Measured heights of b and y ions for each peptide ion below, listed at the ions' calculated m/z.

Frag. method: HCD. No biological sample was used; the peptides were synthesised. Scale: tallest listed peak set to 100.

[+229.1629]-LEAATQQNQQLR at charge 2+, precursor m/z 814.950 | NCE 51
175.1190	57 y1;
288.2030	9 y2;
343.2543	51 b1;
416.2616	5 y3;
472.2969	100 b2;
543.3340	76 b3;
614.3711	53 b4;
658.3631	3 y5;
715.4188	16 b5;
786.4217	2 y6;
843.4774	6 b6;
914.4802	1 y7;
971.5359	1 b7

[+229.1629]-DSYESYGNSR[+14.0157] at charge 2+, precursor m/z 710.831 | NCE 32
189.1346	74 y1;
276.1666	11 y2;
345.1971	100 b1;
390.2096	6 y3;
432.2292	35 b2;
447.2310	13 y4;
595.2925	22 b3;
610.2944	9 y5;
697.3264	75 y6;
724.3351	50 b4;
811.3671	16 b5;
826.3690	6 y7;
974.4305	9 b6;
1031.4519	4 b7;
1076.4644	7 y9

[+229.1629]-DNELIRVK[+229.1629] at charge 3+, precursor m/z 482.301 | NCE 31
238.1757	2 y2++;
316.2263	11 y3++;
345.1971	41 b1;
372.7683	11 y4++;
376.2757	100 y1;
429.3103	66 y5++;
459.2401	44 b2;
475.3441	86 y2;
485.7796	42 b6++

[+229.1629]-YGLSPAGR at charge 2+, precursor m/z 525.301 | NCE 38
175.1190	100 y1;
232.1404	10 y2;
303.1775	4 y3;
393.2336	41 b1;
400.2303	33 y4;
450.2550	30 b2;
487.2623	22 y5;
563.3391	46 b3;
600.3464	9 y6;
650.3711	89 b4;
657.3679	48 y7;
747.4238	2 b5;
818.4610	22 b6;
875.4824	19 b7

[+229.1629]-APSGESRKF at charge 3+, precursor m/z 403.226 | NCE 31
166.0863	10 y1;
269.1608	7 y4++;
294.1812	4 y2;
301.2073	100 b1;
485.2921	12 b3;
521.7958	13 b8++;
537.3143	38 y4;
542.3136	28 b4;
666.3569	14 y5;
671.3562	8 b5;
723.3784	33 y6;
810.4105	14 y7

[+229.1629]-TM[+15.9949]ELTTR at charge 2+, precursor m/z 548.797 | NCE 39
175.1190	100 y1;
276.1666	15 y2;
331.2179	25 b1;
377.2143	10 y3;
478.2533	8 b2;
490.2984	58 y4;
607.2959	31 b3;
619.3409	14 y5;
720.3799	15 b4;
766.3763	4 y6;
821.4276	11 b5;
922.4753	5 b6

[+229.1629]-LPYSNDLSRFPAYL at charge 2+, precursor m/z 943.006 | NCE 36
295.1652	9 y2;
343.2543	100 b1;
440.3070	3 b2;
463.2551	8 y4;
603.3704	6 b3;
610.3235	3 y5;
638.3484	11 b9++;
690.4024	3 b4;
711.8826	2 b10++;
766.4246	2 y6;
771.8830	1 y13++;
795.9275	3 b12++;
804.4453	2 b5;
853.4567	8 y7;
877.4592	2 b13++;
919.4723	17 b6;
966.5407	27 y8;
1032.5563	2 b7;
1119.5884	3 b8;
1195.6106	4 y10;
1282.6426	8 y11;
1445.7059	3 y12;
1542.7587	33 y13